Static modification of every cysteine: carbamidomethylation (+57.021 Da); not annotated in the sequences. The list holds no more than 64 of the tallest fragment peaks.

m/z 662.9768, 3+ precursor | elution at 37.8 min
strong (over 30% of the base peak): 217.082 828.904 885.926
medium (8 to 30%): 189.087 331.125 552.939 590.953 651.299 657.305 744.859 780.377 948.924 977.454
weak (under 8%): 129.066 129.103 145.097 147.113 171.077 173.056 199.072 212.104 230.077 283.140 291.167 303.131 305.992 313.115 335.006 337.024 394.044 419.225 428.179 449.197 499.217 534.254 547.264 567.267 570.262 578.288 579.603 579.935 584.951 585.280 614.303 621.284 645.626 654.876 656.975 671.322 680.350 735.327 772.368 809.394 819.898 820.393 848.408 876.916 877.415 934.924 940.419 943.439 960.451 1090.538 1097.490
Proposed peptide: TDNPAFNHIELNSDQSGK (confidence 0.99)
Modified residues: none
Molecular formula: C83H127N25O32
Cleavages seen: 16 of 17
Protein's organism: Homo sapiens
Observed mass: 1985.909 Da
Order not fixed by the main ion series: S16-G17
Peak identities: 147.113 (y1), 291.167 (y3), 419.225 (y4), 534.254 (y5), 621.284 (y6), 735.327 (y7), 848.408 (y8), 977.454 (y9), 1090.538 (y10), 614.303 (y11^2), 671.322 (y12^2), 744.859 (y13^2), 780.377 (y14^2), 828.904 (y15^2), 552.939 (y15^3), 885.926 (y16^2), 590.953 (y16^3), 943.439 (y17^2), 217.082 (b2), 331.125 (b3), 428.179 (b4), 499.217 (b5), 449.197 (b8^2), 570.262 (b10^2), 129.103 (y1-H2O), 819.898 (y15-H2O^2), 820.393 (y15-NH3^2), 876.916 (y16-H2O^2), 877.415 (y16-NH3^2), 934.924 (y17-NH3^2), 199.072 (b2-H2O), 313.115 (b3-H2O), 189.087 (a2), 303.131 (a3), 656.975 (prec-H2O^3), 657.305 (prec-NH3^3), 212.104 (internal NP), 230.077 (internal DN), 283.140 (internal NPA), 567.267 (internal PAFNH), 680.350 (internal PAFNHI)

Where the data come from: Sample organism: Homo sapiens. The data were collected using HCD fragmentation.